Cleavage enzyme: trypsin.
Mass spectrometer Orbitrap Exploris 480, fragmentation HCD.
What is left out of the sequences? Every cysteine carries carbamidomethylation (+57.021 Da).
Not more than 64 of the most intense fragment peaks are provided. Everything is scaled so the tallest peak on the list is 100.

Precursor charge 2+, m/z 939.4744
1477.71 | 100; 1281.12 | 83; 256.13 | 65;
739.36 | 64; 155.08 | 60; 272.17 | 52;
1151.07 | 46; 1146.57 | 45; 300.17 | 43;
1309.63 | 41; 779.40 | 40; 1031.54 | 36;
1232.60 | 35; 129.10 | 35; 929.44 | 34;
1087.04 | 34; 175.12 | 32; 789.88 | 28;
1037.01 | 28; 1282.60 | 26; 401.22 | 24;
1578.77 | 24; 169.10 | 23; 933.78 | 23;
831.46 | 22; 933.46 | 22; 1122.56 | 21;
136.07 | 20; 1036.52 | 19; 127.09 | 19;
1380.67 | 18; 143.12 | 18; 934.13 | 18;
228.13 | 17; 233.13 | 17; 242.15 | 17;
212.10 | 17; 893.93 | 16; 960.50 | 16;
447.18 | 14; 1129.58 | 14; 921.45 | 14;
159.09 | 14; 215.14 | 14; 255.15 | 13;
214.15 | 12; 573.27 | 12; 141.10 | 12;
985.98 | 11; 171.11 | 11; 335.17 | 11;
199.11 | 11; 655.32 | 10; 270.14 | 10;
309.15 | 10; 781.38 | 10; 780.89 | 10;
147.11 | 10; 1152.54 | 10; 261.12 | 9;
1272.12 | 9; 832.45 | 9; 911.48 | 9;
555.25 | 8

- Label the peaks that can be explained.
  y1 (175.12); y7 (831.46); y8 (960.50); y9 (1031.54); y10 (1146.57); y11 (1309.63); y11²⁺ (655.32); y12 (1380.67); y13 (1477.71); y13²⁺ (739.36); y14 (1578.77); y14²⁺ (789.88); b2 (300.17); b3 (401.22); y14-NH3²⁺ (781.38); a2 (272.17); int. TPA (270.14); int. PAYD (447.18); Imm-Y (136.07); Imm-W (159.09)

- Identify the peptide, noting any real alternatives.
  WLTPAYDAETQAEVKR, probability 0.99